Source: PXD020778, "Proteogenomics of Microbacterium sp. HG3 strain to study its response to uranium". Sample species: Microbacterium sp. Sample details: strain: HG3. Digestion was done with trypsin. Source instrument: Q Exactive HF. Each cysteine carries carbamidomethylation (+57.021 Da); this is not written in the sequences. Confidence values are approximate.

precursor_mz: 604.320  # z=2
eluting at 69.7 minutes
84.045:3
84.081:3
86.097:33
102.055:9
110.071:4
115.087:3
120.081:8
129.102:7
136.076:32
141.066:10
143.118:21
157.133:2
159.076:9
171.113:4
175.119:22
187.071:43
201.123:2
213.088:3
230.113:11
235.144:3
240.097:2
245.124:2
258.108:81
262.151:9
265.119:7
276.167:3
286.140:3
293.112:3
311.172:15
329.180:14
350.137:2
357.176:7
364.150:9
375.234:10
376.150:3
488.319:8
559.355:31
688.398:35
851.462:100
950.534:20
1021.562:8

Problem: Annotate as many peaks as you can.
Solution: 175.12 y1 +R, 262.15 y2 +S, 375.23 y3 +L, 488.32 y4 +L, 559.36 y5 +A, 688.40 y6 +E, 851.46 y7 +Y, 950.53 y8 +V, 1021.56 y9 +A, 187.07 b2 +AD, 258.11 b3 +A, 357.18 b4 +V, 245.12 y2-NH3, 240.10 b3-H2O, 159.08 a2, 230.11 a3, 329.18 a4, 143.12 internal AV-CO, 171.11 internal AV, 201.12 internal LS, 265.12 internal YE-CO, 286.14 internal DAV, 293.11 internal YE, 364.15 internal YEA, 84.05 Imm-E-H2O, 86.10 Imm-L/I, 102.06 Imm-E, 136.08 Imm-Y

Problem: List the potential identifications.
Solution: ADAVYEALLSR (high, 99%)

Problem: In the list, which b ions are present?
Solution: b2, b3 and b4.

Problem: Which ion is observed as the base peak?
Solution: Ion: y7. m/z: 851.462. Corresponds to the last 7 residues (YEALLSR), charge 1+.

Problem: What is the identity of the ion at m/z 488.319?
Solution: Peak at m/z 488.319, assigned y4: the last 4 residues (LLSR), charge 1+.